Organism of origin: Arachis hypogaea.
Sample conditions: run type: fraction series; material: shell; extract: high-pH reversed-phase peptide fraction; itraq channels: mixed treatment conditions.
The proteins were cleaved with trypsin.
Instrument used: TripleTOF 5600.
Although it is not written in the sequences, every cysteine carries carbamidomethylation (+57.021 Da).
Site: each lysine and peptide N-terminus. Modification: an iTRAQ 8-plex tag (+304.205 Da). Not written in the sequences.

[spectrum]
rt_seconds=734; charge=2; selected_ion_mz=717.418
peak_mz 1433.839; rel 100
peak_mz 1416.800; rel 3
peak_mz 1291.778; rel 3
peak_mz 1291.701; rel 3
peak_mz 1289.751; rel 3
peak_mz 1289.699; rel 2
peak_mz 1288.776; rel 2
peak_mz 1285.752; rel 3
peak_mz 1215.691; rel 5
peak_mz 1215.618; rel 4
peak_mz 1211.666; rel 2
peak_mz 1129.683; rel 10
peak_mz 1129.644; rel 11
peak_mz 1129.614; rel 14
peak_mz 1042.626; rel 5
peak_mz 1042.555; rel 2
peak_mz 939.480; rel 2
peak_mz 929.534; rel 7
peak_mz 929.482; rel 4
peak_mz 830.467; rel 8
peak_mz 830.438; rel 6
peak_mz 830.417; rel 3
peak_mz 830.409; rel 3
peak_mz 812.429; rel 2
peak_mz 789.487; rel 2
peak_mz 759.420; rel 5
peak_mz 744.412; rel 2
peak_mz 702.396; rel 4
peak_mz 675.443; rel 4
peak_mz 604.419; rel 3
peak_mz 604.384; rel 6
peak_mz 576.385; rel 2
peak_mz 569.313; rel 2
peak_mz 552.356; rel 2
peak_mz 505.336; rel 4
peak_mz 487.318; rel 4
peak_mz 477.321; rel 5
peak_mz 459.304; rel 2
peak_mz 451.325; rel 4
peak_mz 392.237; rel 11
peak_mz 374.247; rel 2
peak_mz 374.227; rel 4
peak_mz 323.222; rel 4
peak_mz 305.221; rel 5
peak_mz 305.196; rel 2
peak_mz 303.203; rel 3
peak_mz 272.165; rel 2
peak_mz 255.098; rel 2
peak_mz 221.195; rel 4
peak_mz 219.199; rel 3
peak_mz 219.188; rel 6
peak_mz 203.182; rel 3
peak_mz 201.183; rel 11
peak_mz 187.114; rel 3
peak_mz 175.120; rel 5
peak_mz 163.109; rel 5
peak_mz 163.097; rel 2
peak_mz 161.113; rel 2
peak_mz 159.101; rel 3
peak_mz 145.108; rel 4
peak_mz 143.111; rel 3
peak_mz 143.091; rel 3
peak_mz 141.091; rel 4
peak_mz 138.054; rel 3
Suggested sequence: SLVAGGVAGGVSR [high, 99%]
Mods: only the fixed ones
Chemical formula: C54[13C]7H108N19[15N]O19
Monoisotopic mass: 1432.8305 Da
Observed mass: 1432.821 Da
Order not shown by the fragments: V7-S12
Annotation:
175.120: y1
702.396: y8
759.420: y9
830.467: y10
929.534: y11
1042.626: y12
505.336: b2
675.443: b4
789.487: b6
487.318: b2-H2O